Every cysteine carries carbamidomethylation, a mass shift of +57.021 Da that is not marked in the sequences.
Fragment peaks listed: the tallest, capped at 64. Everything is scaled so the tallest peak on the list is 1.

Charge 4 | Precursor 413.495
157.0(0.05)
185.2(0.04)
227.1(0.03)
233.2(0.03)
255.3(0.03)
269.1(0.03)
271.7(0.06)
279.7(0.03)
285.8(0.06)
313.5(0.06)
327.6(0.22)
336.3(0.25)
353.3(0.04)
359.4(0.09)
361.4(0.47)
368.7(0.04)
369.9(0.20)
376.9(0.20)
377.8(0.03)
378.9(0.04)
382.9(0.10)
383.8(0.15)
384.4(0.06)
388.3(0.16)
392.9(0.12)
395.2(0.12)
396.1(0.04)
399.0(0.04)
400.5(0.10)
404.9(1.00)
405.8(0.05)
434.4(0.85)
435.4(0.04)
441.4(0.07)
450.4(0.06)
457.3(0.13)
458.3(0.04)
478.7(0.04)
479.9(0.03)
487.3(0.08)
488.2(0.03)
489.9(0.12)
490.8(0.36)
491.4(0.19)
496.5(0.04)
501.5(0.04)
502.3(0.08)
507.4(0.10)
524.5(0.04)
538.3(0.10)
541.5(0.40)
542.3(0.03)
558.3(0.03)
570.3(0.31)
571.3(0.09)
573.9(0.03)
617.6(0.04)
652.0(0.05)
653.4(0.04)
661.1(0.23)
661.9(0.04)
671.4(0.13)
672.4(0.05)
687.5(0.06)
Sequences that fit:
1) KAISGLTIDGHAVGAKL | very high
Modifications: none | Elemental formula: C73H127N21O22 | Monoisotopic mass: 1649.9465 Da | Explained intensity: 54% | Bonds covered: 9 of 16 | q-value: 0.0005 | Precursor neutral mass: 1649.951 Da | Peptide ends: one end was not made by the enzyme
Explained peaks:
* 434.4 = y9^2
* 361.4 = y11^3
* 541.5 = y11^2
* 490.8 = y10^2
* 570.3 = b6
* 336.3 = b7^2
* 661.1 = b14^2 or y14-18^2
* 376.9 = y8^2
* 388.3 = y4
* 383.8 = b8-18^2
* 457.3 = b5
* 671.4 = b7
* 392.9 = b8^2
* 507.4 = b16^3
* 538.3 = b11-18^2
* 571.3 = b6+i
* 487.3 = y5
* 672.4 = b7+i
* 458.3 = b5+i
* 558.3 = y6
* 488.2 = y5+i

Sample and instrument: The sample was obtained from Homo sapiens. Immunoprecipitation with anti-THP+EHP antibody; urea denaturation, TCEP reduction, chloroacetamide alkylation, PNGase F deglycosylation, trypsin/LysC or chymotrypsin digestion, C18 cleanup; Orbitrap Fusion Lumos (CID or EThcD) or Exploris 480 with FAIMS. Conditions of this sample: method: Orbitrap Fusion Lumos, chymotrypsin digest, CID. The digestion used chymotrypsin. The fragments were produced by CID. Low-resolution MS/MS; allow 0.5 m/z on fragment masses.